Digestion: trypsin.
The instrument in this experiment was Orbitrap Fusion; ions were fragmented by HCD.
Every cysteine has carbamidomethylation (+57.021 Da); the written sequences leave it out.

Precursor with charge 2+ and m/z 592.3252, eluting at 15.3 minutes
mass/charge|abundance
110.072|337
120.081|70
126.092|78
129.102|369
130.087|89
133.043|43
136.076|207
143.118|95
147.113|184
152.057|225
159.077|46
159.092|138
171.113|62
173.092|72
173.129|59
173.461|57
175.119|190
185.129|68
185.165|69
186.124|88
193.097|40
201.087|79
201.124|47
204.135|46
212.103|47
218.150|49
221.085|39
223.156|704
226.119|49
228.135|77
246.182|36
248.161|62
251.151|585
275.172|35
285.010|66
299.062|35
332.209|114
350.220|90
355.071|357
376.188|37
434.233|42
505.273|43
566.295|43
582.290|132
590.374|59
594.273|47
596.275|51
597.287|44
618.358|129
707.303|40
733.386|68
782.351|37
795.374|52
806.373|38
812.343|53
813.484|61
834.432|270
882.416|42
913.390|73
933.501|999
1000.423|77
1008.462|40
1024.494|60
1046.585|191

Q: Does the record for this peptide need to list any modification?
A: Negative.

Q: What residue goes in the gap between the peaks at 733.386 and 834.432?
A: gap=101.046; residue=threonine (T); residue mass=101.048

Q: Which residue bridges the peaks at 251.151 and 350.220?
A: Observed 99.069, residue mass 99.068, matched to valine (V).

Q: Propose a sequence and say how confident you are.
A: HIVTDIAGTTR
Certainty: 99%

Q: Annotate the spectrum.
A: y9+ at 933.501 | a2+ at 223.156 | b2+ at 251.151 | immonium H at 110.072 | y8+ at 834.432 | y10+ at 1046.585 | y1+ at 175.119 | y6+ at 618.358 | b3-H2O+ at 332.209 | b3+ at 350.220 | IA internal at 185.129 | y7+ at 733.386 | VT-CO internal at 173.129 | VT internal at 201.124 | GT internal at 159.077 | y5+ at 505.273 | b5+ at 566.295 | y4+ at 434.233